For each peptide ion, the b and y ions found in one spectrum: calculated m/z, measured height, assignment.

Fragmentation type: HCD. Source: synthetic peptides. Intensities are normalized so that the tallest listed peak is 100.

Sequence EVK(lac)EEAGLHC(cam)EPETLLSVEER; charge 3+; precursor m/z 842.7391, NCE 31
175.119 75 y1
229.118 21 b2
304.162 28 y2
344.163 31 b5(2+)
429.234 24 b3
433.204 12 y3
532.273 9 y4
586.812 35 y10(2+)
613.280 10 b10(2+)
619.305 66 y5
726.327 4 b12(2+)
732.389 100 y6
758.357 9 b6
790.849 2 b13(2+)
815.378 25 b7
946.520 50 y8
997.972 9 b17(2+)
1065.521 11 b9
1075.563 17 y9
1172.616 40 y10
1225.552 14 b10
1301.658 7 y11

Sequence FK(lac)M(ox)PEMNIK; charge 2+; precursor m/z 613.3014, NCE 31
147.113 22 y1
260.197 9 y2
348.192 95 b2
374.240 14 y3
426.685 1 b6(2+)
439.709 3 y7(2+)
495.227 17 b3
505.280 19 y4
539.767 11 y8(2+)
592.280 1 b4
634.323 10 y5
721.323 3 b5
731.376 100 y6
852.363 1 b6
878.411 34 y7
966.406 1 b7
1078.527 2 y8
1079.490 2 b8

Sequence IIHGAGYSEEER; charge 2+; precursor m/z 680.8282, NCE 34
175.119 12 y1
227.175 2 b2
304.162 13 y2
364.234 25 b3
421.256 3 b4
433.204 5 y3
492.293 3 b5
567.744 88 y10(2+)
624.286 5 y11(2+)
649.279 8 y5
812.342 5 y6
869.364 23 y7
940.401 29 y8
997.422 100 y9
1134.481 25 y10

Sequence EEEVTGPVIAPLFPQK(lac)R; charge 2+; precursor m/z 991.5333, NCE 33
175.119 23 y1
259.092 15 b2
375.235 5 y2
388.135 19 b3
487.203 2 b4
588.251 3 b5
600.346 38 y4
645.273 2 b6
747.415 10 y5
748.435 3 y13(2+)
860.499 4 y6
954.478 4 b9
957.552 100 y7
1028.589 65 y8
1141.673 31 y9
1240.741 3 y10
1337.794 48 y11
1394.815 48 y12
1495.863 35 y13

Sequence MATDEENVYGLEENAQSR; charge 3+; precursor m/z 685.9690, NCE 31
175.119 51 y1
203.085 24 b2
262.151 33 y2
304.133 7 b3
390.210 25 y3
417.191 5 y7(2+)
419.159 6 b4
461.247 24 y4
473.733 7 y8(2+)
548.202 9 b5
575.290 69 y5
583.775 7 y10(2+)
633.310 1 y11(2+)
677.245 28 b6
690.331 1 y12(2+)
704.332 83 y6
754.852 1 y13(2+)
791.288 28 b7
833.375 85 y7
890.356 39 b8
946.459 21 y8
1003.480 100 y9
1053.419 1 b9
1110.441 16 b10
1166.544 40 y10
1265.612 1 y11
1379.655 2 y12

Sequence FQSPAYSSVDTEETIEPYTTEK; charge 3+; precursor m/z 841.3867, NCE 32
147.113 100 y1
276.134 39 b2
363.166 13 b3
369.687 10 y6(2+)
377.203 13 y3
460.219 1 b4
478.251 29 y4
531.256 2 b5
641.314 4 y5
670.317 1 y11(2+)
694.320 8 b6
738.367 67 y6
781.352 5 b7
867.409 43 y7
871.404 2 y15(2+)
967.452 1 b9
980.494 25 y8
1081.541 14 y9
1082.479 18 b10
1210.584 18 y10
1339.626 3 y11
1555.701 1 y13

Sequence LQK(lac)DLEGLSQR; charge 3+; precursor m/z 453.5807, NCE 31
152.092 1 y2(2+)
175.119 24 y1
195.608 3 y3(2+)
221.637 1 b3(2+)
242.150 24 b2
252.150 6 y4(2+)
279.150 6 b4(2+)
280.661 2 y5(2+)
303.178 12 y2
335.692 1 b5(2+)
390.210 100 y3
400.213 3 b6(2+)
428.724 1 b7(2+)
442.266 10 b3
503.294 18 y4
528.782 1 b9(2+)
557.293 50 b4
559.296 1 y9(2+)
560.315 99 y5
670.377 18 b5
689.358 14 y6
799.420 4 b6
802.442 1 y7
856.441 7 b7
917.469 1 y8
969.525 1 b8

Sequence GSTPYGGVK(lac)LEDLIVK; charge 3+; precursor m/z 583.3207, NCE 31
145.061 61 b2
147.113 48 y1
246.181 13 y2
358.713 14 y6(2+)
359.265 4 y3
472.349 18 y4
515.313 19 y8(2+)
564.847 7 y9(2+)
587.376 29 y5
716.419 91 y6
719.336 4 b8
751.927 9 y13(2+)
829.503 100 y7
1029.619 13 y8
1032.536 4 b10
1242.730 16 y11
1276.606 3 b12

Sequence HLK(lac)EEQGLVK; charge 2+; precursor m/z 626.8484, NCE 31
147.113 85 y1
246.181 59 y2
251.150 100 b2
355.179 14 b5(2+)
359.265 7 y3
416.287 12 y4
419.209 15 b6(2+)
447.719 23 b7(2+)
451.266 16 b3
544.345 4 y5
558.319 11 y9(2+)
580.309 22 b4
673.388 10 y6
709.352 13 b5
802.430 25 y7
894.432 44 b7
1002.547 74 y8
1007.516 36 b8
1106.584 25 b9
1115.631 31 y9

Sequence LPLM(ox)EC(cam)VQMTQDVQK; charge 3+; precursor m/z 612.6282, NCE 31
138.089 4 y2(2+)
147.113 67 y1
211.144 20 b2
275.171 39 y2
309.166 41 y5(2+)
324.228 4 b3
359.690 10 y6(2+)
374.240 26 y3
471.264 79 b4
489.267 46 y4
600.306 54 b5
617.325 55 y5
618.789 6 y10(2+)
718.373 100 y6
756.828 4 y12(2+)
760.337 7 b6
813.370 8 y13(2+)
849.413 99 y7
977.472 22 y8
987.464 1 b8
1076.541 2 y9
1118.504 1 b9

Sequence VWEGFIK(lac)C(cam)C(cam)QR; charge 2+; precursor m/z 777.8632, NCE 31
175.119 60 y1
286.155 100 b2
303.178 36 y2
415.198 29 b3
542.257 3 y7(2+)
619.287 4 b5
626.778 6 b9(2+)
732.372 12 b6
932.488 5 b7
936.439 4 y6

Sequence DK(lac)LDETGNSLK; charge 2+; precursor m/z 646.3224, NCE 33
147.113 37 y1
260.197 10 y2
316.150 100 b2
347.229 13 y3
429.234 21 b3
461.272 10 y4
518.293 23 y5
619.341 27 y6
748.384 29 y7
863.411 96 y8
976.495 99 y9

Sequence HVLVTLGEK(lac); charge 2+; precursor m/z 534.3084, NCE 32
110.071 100 imm H
219.134 2 y1
237.135 84 b2
275.671 1 b5(2+)
332.213 18 b6(2+)
348.177 8 y2
350.219 10 b3
360.724 1 b7(2+)
405.198 20 y3
416.245 1 y7(2+)
449.287 8 b4
518.282 12 y4
550.335 5 b5
619.330 22 y5
663.419 2 b6
718.398 13 y6
720.440 11 b7
831.482 84 y7
849.483 1 b8
930.551 29 y8

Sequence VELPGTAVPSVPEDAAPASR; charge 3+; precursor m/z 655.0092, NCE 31
175.119 59 y1
215.624 4 y4(2+)
229.118 59 b2
342.202 10 b3
430.241 64 y4
439.255 6 b4
457.222 87 y9(2+)
501.278 19 y5
506.757 13 y10(2+)
572.315 43 y6
597.324 10 b6
598.799 10 y12(2+)
668.361 27 b7
687.342 49 y7
767.430 27 b8
816.385 13 y8
913.437 100 y9
932.476 2 y19(2+)
951.515 1 b10
1012.506 6 y10
1050.583 5 b11
1099.538 4 y11
1196.591 15 y12
1462.742 2 b15